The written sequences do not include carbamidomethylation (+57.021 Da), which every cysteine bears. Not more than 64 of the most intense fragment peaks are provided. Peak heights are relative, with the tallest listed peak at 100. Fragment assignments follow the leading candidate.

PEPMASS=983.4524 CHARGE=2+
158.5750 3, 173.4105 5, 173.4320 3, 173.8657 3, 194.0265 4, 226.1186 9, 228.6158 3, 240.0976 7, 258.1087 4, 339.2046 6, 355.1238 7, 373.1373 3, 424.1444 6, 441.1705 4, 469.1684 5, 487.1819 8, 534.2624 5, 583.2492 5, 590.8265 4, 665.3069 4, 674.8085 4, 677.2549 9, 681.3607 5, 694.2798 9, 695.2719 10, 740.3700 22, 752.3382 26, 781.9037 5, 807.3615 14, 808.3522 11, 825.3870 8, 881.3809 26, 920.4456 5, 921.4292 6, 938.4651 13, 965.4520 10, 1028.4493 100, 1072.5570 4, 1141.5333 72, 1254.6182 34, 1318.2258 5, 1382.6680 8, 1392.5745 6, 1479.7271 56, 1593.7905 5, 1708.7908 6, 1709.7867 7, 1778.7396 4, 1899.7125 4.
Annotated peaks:
534.2624	y5
665.3069	y6
752.3382	y7
881.3809	y8
1028.4493	y9
1141.5333	y10
1254.6182	y11
1382.6680	y12
1479.7271	y13
740.3700	y13 2+
1593.7905	y14
1708.7908	y15
258.1087	b2
373.1373	b3
487.1819	b4
825.3870	b7
938.4651	b8
240.0976	b2-H2O
355.1238	b3-H2O
469.1684	b4-H2O
694.2798	b6-H2O
695.2719	b6-NH3
807.3615	b7-H2O
808.3522	b7-NH3
920.4456	b8-H2O
921.4292	b8-NH3
226.1186	int PQ
339.2046	int PQL
1709.7867	y15 isotope
Ranking:
* EQDNPQLIFESMNSTGR - near certain
Modified residues: none | Precursor mass error: +0.2 ppm | Explained intensity: 84% | Backbone bonds with an ion: 11 of 16 | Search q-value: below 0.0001 | Source protein: DUF262 domain-containing protein (FEAC_28740, A0A0D8FQI6) | Protein positions: 193-209 | Neutral mass: 1964.890 Da | Order taken from the database: E1-Q2, N13-R17

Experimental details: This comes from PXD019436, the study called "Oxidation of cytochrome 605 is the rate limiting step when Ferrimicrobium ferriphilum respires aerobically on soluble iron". Sample: Ferrimicrobium acidiphilum DSM 19497. Conditions of this sample: strain: DSM 19497; material: cells. Proteins were digested with trypsin. The instrument was Orbitrap Fusion, and the fragmentation method was HCD.